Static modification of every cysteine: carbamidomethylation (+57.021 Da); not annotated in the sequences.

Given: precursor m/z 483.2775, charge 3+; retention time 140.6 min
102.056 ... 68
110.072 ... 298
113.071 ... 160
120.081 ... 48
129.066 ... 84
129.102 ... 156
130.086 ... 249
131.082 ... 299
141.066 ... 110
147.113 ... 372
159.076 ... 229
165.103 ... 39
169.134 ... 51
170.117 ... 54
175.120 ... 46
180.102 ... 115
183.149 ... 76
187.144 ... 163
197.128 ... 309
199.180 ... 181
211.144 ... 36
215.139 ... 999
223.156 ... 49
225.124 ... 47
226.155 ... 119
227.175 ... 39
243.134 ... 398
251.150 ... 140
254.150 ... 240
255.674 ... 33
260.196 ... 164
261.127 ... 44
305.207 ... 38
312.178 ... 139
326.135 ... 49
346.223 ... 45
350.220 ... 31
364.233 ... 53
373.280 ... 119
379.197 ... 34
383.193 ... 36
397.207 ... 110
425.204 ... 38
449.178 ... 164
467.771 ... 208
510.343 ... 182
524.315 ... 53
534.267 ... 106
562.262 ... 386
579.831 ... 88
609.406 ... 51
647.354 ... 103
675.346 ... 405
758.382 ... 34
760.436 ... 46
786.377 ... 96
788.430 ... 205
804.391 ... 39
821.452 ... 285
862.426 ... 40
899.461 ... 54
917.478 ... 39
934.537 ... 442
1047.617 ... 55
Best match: GTIEILN[-17.0265]DVHLIK 75%
Fragment assignments: 147.11 [y1]; 260.20 [y2]; 373.28 [y3]; 187.14 [y3^2+]; 510.34 [y4]; 255.67 [y4^2+]; 609.41 [y5]; 305.21 [y5^2+]; 821.45 [y7]; 934.54 [y8]; 467.77 [y8^2+]; 1047.62 [y9]; 524.32 [y9^2+]; 159.08 [b2]; 129.10 [y1-H2O]; 130.09 [y1-NH3]; 579.83 [y10-H2O^2+]; 141.07 [b2-H2O]; 254.15 [b3-H2O]; 383.19 [b4-H2O]; 131.08 [a2]; 197.13 [internal TI-H2O]; 199.18 [internal IL-CO]; 215.14 [internal TI]; 223.16 [internal HL-CO]; 225.12 [internal IE-H2O]; 227.18 [internal IL]; 243.13 [internal IE]; 251.15 [internal HL]; 326.14 [internal LN[-17.0265]D]; 350.22 [internal VHL]; 364.23 [internal HLI]; 425.20 [internal LN[-17.0265]DV]; 449.18 [internal N[-17.0265]DVH]; 102.06 [Imm-E]; 110.07 [Imm-H]

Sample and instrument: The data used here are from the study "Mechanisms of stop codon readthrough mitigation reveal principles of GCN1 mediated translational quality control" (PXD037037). Species listed for the study: Caenorhabditis elegans and Homo sapiens. Digestion of the proteins employed trypsin. How were the spectra acquired? On Q Exactive HF, using HCD.